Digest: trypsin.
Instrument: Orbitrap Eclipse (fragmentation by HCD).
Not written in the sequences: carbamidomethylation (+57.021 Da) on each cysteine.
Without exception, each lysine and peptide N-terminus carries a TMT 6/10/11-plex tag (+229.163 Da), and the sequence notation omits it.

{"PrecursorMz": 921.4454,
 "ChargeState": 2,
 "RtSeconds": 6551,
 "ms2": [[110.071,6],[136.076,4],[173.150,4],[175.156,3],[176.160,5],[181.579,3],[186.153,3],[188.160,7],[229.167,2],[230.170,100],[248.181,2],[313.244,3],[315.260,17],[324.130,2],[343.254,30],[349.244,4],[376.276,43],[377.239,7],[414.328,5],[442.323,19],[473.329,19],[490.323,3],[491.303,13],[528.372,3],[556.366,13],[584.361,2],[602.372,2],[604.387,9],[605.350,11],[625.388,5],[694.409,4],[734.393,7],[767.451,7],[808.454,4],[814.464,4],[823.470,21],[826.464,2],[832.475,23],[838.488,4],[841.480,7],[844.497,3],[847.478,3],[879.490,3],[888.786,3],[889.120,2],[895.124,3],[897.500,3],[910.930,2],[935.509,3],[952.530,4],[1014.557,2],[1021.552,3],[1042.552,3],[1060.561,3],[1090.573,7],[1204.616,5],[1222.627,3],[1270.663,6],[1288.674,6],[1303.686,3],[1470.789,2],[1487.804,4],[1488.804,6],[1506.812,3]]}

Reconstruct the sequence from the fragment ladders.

The precursor, m/z 921.4454 with charge state 2+, has neutral mass 1840.876 Da.

Start at 19.018 (water plus a proton) and follow the y series from the C-terminus:
y1 376.276: +357.258 = K(+229.16)
y2 491.303: +115.027 = D
y3 604.387: +113.084 = L/I
y4 767.451: +163.064 = Y
y5 838.488: +71.037 = A
y6 952.530: +114.042 = N
Beyond the last y ion, up to the whole peptide (MH+): 889.35 = an unassigned stretch

With a proton (1.007) as the starting point, the b ladder from the N-terminus reads:
b1 343.254: +342.247 = L/I with the terminal +229.16
b2 442.323: +99.069 = V
b3 556.366: +114.043 = N

Between the cleavages of b 556.366 and y 952.530, by the precursor mass: 333.99 = an unassigned stretch

Result: LVN(333.99 Da)NAYLDK, incomplete where a mass is shown. L stands for leucine or isoleucine, which have the same mass.

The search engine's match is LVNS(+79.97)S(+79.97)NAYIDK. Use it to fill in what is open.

Gap 333.99 -> S(+79.97)S(+79.97) (333.997)
Whole peptide: calculated 1840.878 Da, measured 1840.876.

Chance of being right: 99%
Fragment matches: immonium Y 136.076, tag ion 230.170, a1 315.260, b1 343.254, y1 376.276, a2 414.328, b2 442.323, y2 491.303, a3 528.372, b3 556.366, y3 604.387, b4-H3PO4 625.388, y4 767.451, y5 838.488, y6-NH3 935.509, y6 952.530, y7-H3PO4 1021.552